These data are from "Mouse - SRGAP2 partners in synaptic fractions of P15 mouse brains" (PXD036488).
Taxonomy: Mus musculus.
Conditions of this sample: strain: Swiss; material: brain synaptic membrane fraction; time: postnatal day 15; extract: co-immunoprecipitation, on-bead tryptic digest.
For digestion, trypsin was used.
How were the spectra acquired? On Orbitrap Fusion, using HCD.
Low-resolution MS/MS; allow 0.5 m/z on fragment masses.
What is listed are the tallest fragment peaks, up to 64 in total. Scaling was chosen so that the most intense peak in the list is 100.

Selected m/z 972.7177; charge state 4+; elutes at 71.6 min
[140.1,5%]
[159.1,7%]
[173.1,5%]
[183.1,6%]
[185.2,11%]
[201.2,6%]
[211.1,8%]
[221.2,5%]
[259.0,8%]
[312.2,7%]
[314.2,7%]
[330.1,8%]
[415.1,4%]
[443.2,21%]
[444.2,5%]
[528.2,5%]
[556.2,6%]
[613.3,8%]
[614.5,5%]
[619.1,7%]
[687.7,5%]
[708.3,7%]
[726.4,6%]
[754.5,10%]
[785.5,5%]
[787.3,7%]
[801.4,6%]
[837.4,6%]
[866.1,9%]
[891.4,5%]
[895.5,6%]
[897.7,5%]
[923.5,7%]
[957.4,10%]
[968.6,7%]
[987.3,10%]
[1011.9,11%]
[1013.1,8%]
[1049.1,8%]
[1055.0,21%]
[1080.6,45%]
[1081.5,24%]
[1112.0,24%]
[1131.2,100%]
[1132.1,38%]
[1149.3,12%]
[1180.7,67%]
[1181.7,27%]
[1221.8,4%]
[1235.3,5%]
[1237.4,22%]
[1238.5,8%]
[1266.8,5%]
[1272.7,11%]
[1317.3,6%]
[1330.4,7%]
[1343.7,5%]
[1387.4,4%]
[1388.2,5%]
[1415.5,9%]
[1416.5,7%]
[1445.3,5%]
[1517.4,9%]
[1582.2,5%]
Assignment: IAEEIGIEGSDDDALVTGEQDEELSRWEQEQIRK (99%)
PTMs: none; Elemental formula: C163H259N45O65; Theoretical neutral mass: 3886.8345 Da; From protein: PAX3- and PAX7-binding protein 1 (Paxbp1, P58501); Residues: 288-321; Measured neutral mass: 3886.842 Da
Fragment ions:
866.1 y(13)++
923.5 y(14)++
1080.6 y(17)++
1131.2 y(18)++
754.5 y(18)+++
1180.7 y(19)++
1237.4 y(20)++
1330.4 y(22)++
1445.3 y(24)++
1517.4 y(26)++
1011.9 y(26)+++
1055.0 y(27)+++
1112.0 y(29)+++
1149.3 y(30)+++
185.2 b(2)
314.2 b(3)
443.2 b(4)
556.2 b(5)
613.3 b(6)
726.4 b(7)
1415.5 b(14)
837.4 b(8)-H2O
1272.7 y(9) or y(21)++
159.1 immonium W
444.2 b(4) M+1
1416.5 b(14) M+1